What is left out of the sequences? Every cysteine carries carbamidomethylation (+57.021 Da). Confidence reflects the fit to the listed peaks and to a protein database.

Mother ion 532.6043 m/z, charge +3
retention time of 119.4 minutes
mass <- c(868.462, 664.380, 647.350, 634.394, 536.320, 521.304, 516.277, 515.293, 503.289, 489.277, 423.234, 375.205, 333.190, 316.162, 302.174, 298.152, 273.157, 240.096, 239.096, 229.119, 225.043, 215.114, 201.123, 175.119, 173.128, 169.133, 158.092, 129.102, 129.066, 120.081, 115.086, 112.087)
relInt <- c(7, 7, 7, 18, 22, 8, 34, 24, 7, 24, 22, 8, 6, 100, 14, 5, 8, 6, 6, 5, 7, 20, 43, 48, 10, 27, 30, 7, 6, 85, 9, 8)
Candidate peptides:
1) DLEQELGFQIFTR	probable, 90%
Share of listed intensity explained: 44%; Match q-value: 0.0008; Taxon: Streptococcus mutans; Measured neutral mass: 1594.791 Da
Fragment ions: immonium R-NH3 112.087, immonium F 120.081, y1-NH3+ 158.092, y1+ 175.119, a2+ 201.123, b2+ 229.119, y3+ 423.234, y4+ 536.320, y5-NH3+ 647.350, y5+ 664.380, y7+ 868.462

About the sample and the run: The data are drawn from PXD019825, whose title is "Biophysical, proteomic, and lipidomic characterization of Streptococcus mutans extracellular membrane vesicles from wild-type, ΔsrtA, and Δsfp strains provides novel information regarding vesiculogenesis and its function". Material from Streptococcus mutans serotype C was analysed. Sample details: material: cytoplasmic membrane; medium: Terleckyj defined medium; genotype: srtA deletion. Enzymatic digestion was performed using trypsin. Which instrument? Q Exactive HF.